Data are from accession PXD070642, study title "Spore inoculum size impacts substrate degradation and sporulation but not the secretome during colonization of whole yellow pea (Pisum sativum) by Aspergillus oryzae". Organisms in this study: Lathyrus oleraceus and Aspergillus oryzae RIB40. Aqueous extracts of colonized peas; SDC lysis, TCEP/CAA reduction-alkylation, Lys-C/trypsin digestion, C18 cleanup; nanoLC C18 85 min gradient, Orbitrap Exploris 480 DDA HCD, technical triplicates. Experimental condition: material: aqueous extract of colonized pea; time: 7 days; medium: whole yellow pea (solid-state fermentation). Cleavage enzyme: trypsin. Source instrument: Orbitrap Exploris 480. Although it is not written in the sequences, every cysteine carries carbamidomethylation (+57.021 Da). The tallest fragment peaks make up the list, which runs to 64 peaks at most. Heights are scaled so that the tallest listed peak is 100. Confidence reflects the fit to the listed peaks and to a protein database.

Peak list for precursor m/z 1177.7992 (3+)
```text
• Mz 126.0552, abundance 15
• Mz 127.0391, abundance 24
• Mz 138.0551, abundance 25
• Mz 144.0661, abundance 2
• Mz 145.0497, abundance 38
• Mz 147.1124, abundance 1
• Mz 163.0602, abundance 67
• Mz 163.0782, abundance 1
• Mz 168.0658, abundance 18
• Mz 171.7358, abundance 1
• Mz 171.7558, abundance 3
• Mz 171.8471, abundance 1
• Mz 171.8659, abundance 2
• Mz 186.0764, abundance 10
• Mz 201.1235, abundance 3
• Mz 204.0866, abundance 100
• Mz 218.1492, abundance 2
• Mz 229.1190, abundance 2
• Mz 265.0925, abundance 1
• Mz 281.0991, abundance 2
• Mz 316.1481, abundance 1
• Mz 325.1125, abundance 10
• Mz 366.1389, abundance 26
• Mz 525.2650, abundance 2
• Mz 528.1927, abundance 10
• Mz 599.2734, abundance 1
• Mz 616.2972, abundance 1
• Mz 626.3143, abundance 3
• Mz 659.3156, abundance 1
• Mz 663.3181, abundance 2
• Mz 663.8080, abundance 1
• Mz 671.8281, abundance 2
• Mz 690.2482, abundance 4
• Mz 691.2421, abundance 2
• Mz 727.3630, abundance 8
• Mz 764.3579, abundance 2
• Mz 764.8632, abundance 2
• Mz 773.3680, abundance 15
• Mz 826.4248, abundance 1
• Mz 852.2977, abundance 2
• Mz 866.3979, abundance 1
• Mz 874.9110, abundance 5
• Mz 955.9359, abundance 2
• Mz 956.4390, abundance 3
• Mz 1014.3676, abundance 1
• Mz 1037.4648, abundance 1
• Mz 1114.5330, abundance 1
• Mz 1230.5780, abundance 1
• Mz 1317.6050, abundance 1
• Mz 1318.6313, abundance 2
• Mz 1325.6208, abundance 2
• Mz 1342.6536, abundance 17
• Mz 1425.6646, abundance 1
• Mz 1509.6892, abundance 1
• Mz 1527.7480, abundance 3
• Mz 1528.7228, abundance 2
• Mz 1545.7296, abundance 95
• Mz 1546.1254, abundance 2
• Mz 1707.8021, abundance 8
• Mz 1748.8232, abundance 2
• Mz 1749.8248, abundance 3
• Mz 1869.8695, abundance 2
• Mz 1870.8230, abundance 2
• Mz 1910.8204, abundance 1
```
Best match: DLSSN(+2188.74)VTTGSYAK (confidence 90%)
PTMs: an N-glycan of composition HexNAc2Hex11 on N5 | Molecular formula: C138H227N17O88 | Intensity explained: 63% | Bond coverage: 8 of 12 | Source protein: glucan 1,4-alpha-glucosidase (AO090003000321, Q2ULP9) | Residues: 380-392 | Protein's organism: Aspergillus oryzae | Residues whose order the peaks leave open: D1-L2, S4-N5, G9-Y11
Fragment annotation:
204.09  HexNAc oxonium
1545.73  Y1
366.14  HexHexNAc oxonium
138.06  HexNAc fragment oxonium
168.07  HexNAc-2H2O oxonium
1342.65  Y0
773.37  Y1(2+)
186.08  HexNAc-H2O oxonium
528.19  Hex2HexNAc oxonium
727.36  y7
874.91  Y2(2+)
626.31  y6
1749.82  Y2 13C
956.44  Y3(2+) 13C
201.12  a2
229.12  b2
1748.82  Y2
525.27  y5
671.83  Y0(2+)
955.94  Y3(2+)
218.15  y2
144.07  HexNAc fragment oxonium
616.30  b6
826.42  y8
316.15  b3
599.27  b6-NH3
1114.53  y11
147.11  y1